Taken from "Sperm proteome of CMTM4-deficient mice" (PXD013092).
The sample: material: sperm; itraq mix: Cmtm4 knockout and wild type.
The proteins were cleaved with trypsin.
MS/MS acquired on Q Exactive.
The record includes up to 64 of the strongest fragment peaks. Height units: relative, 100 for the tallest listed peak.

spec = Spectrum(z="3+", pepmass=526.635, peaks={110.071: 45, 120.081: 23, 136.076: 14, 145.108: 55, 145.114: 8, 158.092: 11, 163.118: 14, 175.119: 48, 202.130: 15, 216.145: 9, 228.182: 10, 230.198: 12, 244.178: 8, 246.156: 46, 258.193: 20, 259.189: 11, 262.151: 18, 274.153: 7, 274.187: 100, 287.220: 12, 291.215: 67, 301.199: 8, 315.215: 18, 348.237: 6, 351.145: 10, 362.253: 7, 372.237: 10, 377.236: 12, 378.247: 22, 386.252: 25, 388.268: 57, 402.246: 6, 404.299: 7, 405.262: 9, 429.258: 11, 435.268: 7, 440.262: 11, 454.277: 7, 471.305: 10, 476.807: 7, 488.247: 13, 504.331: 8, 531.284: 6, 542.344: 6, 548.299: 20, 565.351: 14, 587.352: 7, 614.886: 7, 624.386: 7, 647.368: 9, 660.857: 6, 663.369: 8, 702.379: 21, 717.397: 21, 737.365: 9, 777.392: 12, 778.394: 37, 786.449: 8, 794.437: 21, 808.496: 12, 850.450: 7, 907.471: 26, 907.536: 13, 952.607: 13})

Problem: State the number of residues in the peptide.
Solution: It contains 11 residues.

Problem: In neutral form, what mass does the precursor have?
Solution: The m/z less the proton mass (1.00728), all multiplied by 3, is 1576.883 Da.

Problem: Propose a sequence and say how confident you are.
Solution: [iTRAQ4plex]-LGNIEFK[iTRAQ4plex]PESR - confident, 99%

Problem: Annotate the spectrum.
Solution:
175.119,y1
262.151,y2
488.247,y4
660.857,y10^2+
258.193,b1
315.215,b2
429.258,b3
542.344,b4
158.092,y1-NH3
230.198,a1
287.220,a2
120.081,immonium F
145.108,whole tag